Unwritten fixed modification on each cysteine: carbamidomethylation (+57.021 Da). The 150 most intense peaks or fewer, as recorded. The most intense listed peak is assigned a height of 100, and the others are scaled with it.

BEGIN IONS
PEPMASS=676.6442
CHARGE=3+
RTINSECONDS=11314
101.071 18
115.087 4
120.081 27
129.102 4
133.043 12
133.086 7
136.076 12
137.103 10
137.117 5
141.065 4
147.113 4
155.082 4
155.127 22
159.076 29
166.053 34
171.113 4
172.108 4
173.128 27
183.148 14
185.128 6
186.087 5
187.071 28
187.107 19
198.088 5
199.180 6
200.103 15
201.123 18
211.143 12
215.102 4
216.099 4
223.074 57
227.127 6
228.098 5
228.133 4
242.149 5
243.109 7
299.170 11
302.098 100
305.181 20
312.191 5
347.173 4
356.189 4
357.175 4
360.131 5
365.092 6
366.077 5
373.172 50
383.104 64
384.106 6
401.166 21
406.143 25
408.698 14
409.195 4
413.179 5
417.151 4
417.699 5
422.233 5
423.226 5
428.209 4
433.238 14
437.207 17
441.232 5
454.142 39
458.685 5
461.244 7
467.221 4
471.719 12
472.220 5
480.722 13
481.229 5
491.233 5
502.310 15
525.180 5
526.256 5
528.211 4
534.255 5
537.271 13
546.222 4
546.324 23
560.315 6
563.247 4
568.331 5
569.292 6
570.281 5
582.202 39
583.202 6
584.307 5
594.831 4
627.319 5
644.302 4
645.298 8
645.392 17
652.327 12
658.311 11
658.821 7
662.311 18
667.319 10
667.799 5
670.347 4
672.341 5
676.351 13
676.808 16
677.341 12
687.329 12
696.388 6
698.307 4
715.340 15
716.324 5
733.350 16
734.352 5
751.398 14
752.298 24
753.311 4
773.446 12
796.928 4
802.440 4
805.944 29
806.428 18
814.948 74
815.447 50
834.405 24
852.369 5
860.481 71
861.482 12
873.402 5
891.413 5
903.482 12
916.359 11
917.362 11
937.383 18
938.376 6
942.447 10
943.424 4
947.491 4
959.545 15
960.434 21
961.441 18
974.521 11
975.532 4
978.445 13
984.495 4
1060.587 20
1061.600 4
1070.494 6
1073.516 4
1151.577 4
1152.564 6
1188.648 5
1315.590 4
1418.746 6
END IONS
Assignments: y1 166.053, y2 223.074, y3 383.104, y4 454.142, y5 525.180, y6 582.202, y8 752.298, y10 937.383, b2 200.103, b3 347.173, b5 563.247, b6 662.311, b7 733.350, b8 834.405, b9 891.413, b10 978.445, y2-CH4SO 159.076, y3-H2O 365.092, b5-NH3 546.222, b6-H2O 644.302, b7-H2O 715.340, b7-NH3 716.324, b9-H2O 873.402, b10-H2O 960.434, b11-H2O 1073.516, a1 101.071, a2 172.108, internal-GLG 228.133, internal-LGA 242.149, internal-GQG 243.109, internal-LGQ 299.170, internal-GAAC 360.131, F immonium 120.081, C(cam) immonium 133.043, y3 iso1 384.106, y6 iso1 583.202, b7 iso1 734.352, b10-H2O iso1 961.441
Matches:
1. QAFTDVATGSLGQGLGAACGM(+15.99) - firm, 99%
Cleavages seen: 16 of 20 | Organism: Homo sapiens | Observed mass: 2026.911 Da | Residues whose order the peaks leave open: Q1-A2, T4-D5, G12-Q13, G14-L15

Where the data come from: Sample source (organism): Homo sapiens. Ion dissociation was performed by HCD.